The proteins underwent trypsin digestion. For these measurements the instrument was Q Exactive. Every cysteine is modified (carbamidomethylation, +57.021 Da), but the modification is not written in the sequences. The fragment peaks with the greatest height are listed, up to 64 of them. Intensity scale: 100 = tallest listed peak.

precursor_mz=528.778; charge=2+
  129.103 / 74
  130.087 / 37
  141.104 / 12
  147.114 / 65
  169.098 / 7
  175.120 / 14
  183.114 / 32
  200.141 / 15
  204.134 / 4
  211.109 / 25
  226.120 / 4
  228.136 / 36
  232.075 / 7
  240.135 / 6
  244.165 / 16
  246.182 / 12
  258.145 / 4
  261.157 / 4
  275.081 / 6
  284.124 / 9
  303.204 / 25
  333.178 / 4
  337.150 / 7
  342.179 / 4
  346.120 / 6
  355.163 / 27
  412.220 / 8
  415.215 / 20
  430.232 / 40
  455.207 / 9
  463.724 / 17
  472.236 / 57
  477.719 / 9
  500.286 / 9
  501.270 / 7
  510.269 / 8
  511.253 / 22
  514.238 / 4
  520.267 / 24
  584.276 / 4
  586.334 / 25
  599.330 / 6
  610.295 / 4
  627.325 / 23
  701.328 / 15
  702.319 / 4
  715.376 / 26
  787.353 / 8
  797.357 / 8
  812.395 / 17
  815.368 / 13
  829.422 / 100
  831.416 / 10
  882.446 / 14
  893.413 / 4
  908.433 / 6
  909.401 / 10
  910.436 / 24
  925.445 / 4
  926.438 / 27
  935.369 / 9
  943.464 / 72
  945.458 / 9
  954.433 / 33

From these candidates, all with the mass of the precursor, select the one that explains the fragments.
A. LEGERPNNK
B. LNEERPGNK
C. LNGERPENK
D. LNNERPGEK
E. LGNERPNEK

Answer: D (LNNERPGEK). Series b and y, matched ions: 5 for A, 8 for B, 8 for C, 13 for D and 4 for E.

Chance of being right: 0.99
Fragment annotation: 147.114 is y1, 333.178 is y3, 430.232 is y4, 586.334 is y5, 715.376 is y6, 829.422 is y7, 415.215 is y7²⁺, 943.464 is y8, 472.236 is y8²⁺, 228.136 is b2, 342.179 is b3, 627.325 is b5, 910.436 is b8, 129.103 is y1-H2O, 130.087 is y1-NH3, 258.145 is y2-H2O, 412.220 is y4-H2O, 812.395 is y7-NH3, 925.445 is y8-H2O, 926.438 is y8-NH3, 463.724 is y8-NH3²⁺, 211.109 is b2-NH3, 610.295 is b5-NH3, 893.413 is b8-NH3, 200.141 is a2, 599.330 is a5, 882.446 is a8, 520.267 is precursor-NH3²⁺, 284.124 is PGE internal, 514.238 is NNER internal